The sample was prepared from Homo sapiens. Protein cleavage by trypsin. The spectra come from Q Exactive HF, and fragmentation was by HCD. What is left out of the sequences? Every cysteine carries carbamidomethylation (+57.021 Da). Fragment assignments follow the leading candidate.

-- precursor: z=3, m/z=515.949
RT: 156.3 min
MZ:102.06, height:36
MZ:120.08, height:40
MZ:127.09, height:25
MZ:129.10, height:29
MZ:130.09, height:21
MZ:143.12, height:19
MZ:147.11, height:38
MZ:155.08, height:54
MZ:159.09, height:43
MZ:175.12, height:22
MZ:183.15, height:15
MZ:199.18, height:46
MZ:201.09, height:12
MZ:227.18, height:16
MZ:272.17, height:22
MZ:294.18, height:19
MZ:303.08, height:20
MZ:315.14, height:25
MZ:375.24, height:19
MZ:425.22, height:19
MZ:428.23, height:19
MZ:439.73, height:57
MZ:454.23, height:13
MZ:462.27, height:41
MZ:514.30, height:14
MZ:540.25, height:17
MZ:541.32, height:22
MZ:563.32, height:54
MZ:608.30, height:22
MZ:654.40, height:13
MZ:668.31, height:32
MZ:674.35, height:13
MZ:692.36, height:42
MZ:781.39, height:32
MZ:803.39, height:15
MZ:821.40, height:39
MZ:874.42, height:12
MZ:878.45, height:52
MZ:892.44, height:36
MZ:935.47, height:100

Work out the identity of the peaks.
102.06 is Imm-E; 159.09 is Imm-W; 175.12 is y1; 199.18 is a2; 227.18 is b2; 315.14 is internal-GAW; 375.24 is y3; 428.23 is internal-LGAW; 462.27 is y4; 541.32 is b5; 563.32 is y5; 654.40 is b6; 674.35 is y6-H2O; 692.36 is y6; 803.39 is y7-H2O; 821.40 is y7; 874.42 is y8-H2O; 892.44 is y8

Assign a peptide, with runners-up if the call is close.
ILGAWLAEETSSLR (confidence 0.99)